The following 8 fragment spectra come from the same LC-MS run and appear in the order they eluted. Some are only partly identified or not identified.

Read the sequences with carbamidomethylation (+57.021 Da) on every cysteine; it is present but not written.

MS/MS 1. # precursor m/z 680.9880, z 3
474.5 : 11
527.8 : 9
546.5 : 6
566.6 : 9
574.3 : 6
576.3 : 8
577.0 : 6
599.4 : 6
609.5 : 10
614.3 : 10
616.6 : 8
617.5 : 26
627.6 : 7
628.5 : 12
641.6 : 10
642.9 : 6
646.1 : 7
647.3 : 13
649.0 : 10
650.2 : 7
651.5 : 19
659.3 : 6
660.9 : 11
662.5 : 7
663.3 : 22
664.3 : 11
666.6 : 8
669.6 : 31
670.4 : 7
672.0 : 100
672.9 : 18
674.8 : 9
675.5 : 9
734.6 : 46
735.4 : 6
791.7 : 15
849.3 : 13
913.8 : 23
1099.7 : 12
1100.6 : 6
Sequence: TNEDNPHGNDSAKASRART [90%]
Annotated peaks:
* 734.6 = y14^2
* 617.5 = y12^2
* 913.8 = y17^2
* 791.7 = y15^2
* 849.3 = y16^2
* 474.5 = y9^2
* 609.5 = y17^3
* 641.6 = b18^3 or y18-H2O^3
* 566.6 = y16^3
* 574.3 = b5

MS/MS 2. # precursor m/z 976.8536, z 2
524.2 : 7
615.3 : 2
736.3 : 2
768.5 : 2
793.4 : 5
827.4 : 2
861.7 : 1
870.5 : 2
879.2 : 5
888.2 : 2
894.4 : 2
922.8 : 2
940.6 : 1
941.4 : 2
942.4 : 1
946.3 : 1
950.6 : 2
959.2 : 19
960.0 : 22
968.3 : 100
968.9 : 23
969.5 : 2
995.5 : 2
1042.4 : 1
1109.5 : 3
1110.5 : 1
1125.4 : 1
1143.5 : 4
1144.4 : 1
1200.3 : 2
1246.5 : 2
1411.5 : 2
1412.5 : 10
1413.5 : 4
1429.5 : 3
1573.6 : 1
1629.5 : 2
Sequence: QCECEHNTTGPDCGKC [99%]
Annotated peaks:
* 968.3 = precursor-H2O^2
* 1412.5 = b12-NH3
* 524.2 = y4
* 793.4 = y7
* 1413.5 = b12-NH3 13C
* 1143.5 = b9-NH3
* 1109.5 = y10
* 1429.5 = b12
* 894.4 = y8
* 1411.5 = b12-H2O
* 736.3 = y6
* 1246.5 = y11
* 1144.4 = b9-NH3 13C
* 1042.4 = b8-NH3
* 1110.5 = y10 13C

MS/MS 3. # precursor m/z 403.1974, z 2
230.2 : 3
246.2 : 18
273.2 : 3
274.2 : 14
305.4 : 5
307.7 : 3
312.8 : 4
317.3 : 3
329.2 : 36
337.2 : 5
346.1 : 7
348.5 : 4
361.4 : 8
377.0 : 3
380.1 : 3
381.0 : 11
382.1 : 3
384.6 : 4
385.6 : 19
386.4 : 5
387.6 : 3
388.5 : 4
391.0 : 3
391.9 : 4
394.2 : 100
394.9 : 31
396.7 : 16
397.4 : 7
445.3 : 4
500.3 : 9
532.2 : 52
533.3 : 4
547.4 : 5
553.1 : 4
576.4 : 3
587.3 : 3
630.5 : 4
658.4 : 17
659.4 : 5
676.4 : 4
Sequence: CLSKSPN [98%]
Annotated peaks:
* 394.2 = precursor-H2O^2
* 532.2 = y5
* 246.2 = a2
* 274.2 = b2
* 533.3 = y5 13C
* 445.3 = y4
* 576.4 = b5
* 230.2 = y2
* 317.3 = y3

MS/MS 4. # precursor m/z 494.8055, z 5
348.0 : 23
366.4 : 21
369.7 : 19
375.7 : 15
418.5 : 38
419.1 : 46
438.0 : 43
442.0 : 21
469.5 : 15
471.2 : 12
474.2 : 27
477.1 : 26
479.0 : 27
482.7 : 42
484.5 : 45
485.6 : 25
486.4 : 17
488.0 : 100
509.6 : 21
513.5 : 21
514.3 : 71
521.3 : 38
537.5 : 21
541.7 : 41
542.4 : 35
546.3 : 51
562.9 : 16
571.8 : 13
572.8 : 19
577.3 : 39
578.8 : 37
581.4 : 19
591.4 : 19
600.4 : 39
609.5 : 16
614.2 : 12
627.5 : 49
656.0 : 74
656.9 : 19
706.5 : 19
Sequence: QCECEHNTTGPDCGKCKKNF [90%]
Annotated peaks:
* 656.0 = y11^2
* 627.5 = y10^2
* 706.5 = y12^2 or b12-H2O^2
* 609.5 = b10^2

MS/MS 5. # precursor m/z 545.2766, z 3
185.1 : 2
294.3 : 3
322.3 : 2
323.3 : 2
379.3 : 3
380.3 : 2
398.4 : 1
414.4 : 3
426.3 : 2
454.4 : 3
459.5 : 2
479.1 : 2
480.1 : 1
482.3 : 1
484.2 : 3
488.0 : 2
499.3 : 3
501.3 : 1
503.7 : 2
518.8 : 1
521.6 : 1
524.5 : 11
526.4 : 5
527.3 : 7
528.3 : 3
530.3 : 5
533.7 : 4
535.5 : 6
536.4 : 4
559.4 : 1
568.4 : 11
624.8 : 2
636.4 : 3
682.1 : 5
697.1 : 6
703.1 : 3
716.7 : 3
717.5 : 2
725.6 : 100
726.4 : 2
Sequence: AISNIEVIGRCKCN [99%]
Annotated peaks:
* 725.6 = y12^2
* 568.4 = y9^2
* 527.3 = b10^2
* 682.1 = y11^2
* 454.4 = y7^2
* 499.3 = b5
* 624.8 = y10^2
* 185.1 = b2

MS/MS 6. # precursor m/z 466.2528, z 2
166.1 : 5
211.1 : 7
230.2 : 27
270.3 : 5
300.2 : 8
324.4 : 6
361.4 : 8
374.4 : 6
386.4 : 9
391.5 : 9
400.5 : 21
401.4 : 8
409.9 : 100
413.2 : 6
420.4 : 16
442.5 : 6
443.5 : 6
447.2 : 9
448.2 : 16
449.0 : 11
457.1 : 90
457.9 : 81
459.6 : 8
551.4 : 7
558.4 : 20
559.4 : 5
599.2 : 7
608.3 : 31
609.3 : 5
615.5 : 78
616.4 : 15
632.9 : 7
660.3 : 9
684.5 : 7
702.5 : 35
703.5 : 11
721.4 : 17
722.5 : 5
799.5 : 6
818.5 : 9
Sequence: LPLPHGSPN [99%]
Annotated peaks:
* 409.9 = y8^2
* 457.1 = precursor-H2O^2
* 615.5 = b6
* 702.5 = b7
* 608.3 = y6
* 230.2 = y2
* 400.5 = b8^2
* 558.4 = b5
* 721.4 = y7
* 616.4 = b6 13C
* 703.5 = b7 13C
* 818.5 = y8
* 361.4 = y7^2
* 300.2 = y3-NH3
* 684.5 = b7-H2O
* 211.1 = b2
* 374.4 = y4
* 324.4 = b3
* 799.5 = b8
* 609.3 = y6 13C
* 559.4 = b5 13C
* 722.5 = y7 13C

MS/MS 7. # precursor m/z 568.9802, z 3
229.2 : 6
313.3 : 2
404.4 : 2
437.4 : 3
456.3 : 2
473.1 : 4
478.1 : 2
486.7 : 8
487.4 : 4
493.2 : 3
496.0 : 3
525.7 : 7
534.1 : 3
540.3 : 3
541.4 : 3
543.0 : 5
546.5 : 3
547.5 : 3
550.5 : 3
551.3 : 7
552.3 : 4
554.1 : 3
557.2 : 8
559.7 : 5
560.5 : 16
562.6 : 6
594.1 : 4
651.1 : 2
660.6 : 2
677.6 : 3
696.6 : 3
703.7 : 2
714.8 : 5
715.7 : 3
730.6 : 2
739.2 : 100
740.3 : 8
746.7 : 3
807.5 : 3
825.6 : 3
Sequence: VIRGTEDITSPHGIPL [60%]
Annotated peaks:
* 739.2 = b14^2
* 229.2 = y2

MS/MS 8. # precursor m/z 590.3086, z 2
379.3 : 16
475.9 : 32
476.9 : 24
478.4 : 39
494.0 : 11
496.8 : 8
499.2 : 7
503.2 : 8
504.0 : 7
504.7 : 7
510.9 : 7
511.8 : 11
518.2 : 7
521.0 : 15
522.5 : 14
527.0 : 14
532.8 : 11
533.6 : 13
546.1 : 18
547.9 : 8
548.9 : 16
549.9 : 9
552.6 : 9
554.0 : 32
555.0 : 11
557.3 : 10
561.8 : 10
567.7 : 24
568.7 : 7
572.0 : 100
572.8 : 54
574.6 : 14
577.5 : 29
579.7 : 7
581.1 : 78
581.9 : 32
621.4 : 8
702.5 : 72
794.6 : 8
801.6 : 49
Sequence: unassigned

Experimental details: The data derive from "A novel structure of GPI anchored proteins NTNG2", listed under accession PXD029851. Sample source (organism): Homo sapiens. Proteolysis was carried out with chymotrypsin. Spectrometer: LTQ Orbitrap Velos. Fragment tolerance: 0.5 m/z.